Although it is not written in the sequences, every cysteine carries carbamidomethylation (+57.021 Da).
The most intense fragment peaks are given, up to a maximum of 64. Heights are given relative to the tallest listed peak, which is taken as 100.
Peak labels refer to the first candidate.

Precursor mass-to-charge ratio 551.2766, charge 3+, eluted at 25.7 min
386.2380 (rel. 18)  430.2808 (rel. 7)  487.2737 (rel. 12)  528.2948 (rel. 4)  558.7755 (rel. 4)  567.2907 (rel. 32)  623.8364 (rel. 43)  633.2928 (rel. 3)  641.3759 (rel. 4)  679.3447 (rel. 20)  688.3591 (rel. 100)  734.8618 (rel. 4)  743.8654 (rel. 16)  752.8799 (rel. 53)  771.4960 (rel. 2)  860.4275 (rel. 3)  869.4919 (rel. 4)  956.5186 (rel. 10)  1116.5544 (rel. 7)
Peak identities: 386.2380 is y6++, 430.2808 is y3+, 487.2737 is y8++, 528.2948 is y4-NH3+, 558.7755 is y9-NH3++, 567.2907 is y9++, 623.8364 is y10++, 641.3759 is y5-NH3+, 679.3447 is y11-H2O++, 688.3591 is y11++, 743.8654 is y12-H2O++, 752.8799 is y12++, 771.4960 is y6+, 869.4919 is y7-NH3+, 956.5186 is y8-NH3+, 1116.5544 is y9-NH3+
Putative peptide: FEELCSDLLDRVR
Confidence: near certain
Other possibilities: nothing close
Formula: C70H114N20O24S
Intensity explained: 97%
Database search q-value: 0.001
Stretches of unproven order: S6-D7, L8-D10, R11-R13

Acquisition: The sample material stems from Arabidopsis thaliana. Recorded for this sample: material: rosette leaf, StrepTactin affinity eluate. The digest was prepared with trypsin. Instrument = Q Exactive.